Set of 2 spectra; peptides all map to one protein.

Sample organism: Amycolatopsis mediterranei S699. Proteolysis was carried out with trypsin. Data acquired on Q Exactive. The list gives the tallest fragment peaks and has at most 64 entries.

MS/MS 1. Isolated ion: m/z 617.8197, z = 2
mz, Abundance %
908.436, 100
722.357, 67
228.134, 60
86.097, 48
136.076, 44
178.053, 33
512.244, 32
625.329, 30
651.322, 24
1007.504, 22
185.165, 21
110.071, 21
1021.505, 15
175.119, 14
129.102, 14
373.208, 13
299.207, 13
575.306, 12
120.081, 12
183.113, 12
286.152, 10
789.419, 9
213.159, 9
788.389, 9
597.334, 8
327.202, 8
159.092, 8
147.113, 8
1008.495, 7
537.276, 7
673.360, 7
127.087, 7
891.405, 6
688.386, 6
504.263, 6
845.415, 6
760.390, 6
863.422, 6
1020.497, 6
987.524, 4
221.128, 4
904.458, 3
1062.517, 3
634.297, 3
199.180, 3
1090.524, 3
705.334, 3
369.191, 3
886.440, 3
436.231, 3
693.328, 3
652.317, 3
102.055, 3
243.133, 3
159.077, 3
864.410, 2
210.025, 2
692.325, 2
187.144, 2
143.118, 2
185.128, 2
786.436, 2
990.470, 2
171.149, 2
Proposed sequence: AGVVWANTFNR
Confidence: 0.99
Lower-ranked matches: -
Marked peaks:
* 175.119 = y1
* 436.231 = y3
* 537.276 = y4
* 651.322 = y5
* 722.357 = y6
* 908.436 = y7
* 1007.504 = y8
* 228.134 = b3
* 327.202 = b4
* 634.297 = y5-NH3
* 705.334 = y6-NH3
* 891.405 = y7-NH3
* 990.470 = y8-NH3
* 299.207 = a4
* 286.152 = internal VW
* 120.081 = imm F
* 159.092 = imm W

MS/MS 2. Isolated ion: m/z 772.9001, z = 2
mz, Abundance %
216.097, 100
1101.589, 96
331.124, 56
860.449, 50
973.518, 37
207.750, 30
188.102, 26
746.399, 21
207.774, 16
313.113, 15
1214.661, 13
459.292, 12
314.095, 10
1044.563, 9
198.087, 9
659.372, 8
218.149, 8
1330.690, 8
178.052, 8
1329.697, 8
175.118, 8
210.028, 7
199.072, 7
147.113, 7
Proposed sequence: NTDIGAINSAEQLAK
Confidence: 0.99
Lower-ranked matches: -
Marked peaks:
* 147.113 = y1
* 218.149 = y2
* 459.292 = y4
* 659.372 = y6
* 746.399 = y7
* 860.449 = y8
* 973.518 = y9
* 1044.563 = y10
* 1101.589 = y11
* 1214.661 = y12
* 1329.697 = y13
* 216.097 = b2
* 331.124 = b3
* 198.087 = b2-H2O
* 199.072 = b2-NH3
* 313.113 = b3-H2O
* 314.095 = b3-NH3
* 188.102 = a2
* 1330.690 = y13 isotope

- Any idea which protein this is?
  NAD-dependent aldehyde dehydrogenase (RAM_04495, A0A9R0NRR8).

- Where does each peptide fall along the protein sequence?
  NTDIGAINSAEQLAK (327-341), AGVVWANTFNR (437-447).

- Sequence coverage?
  26 of 477 residues covered (5%).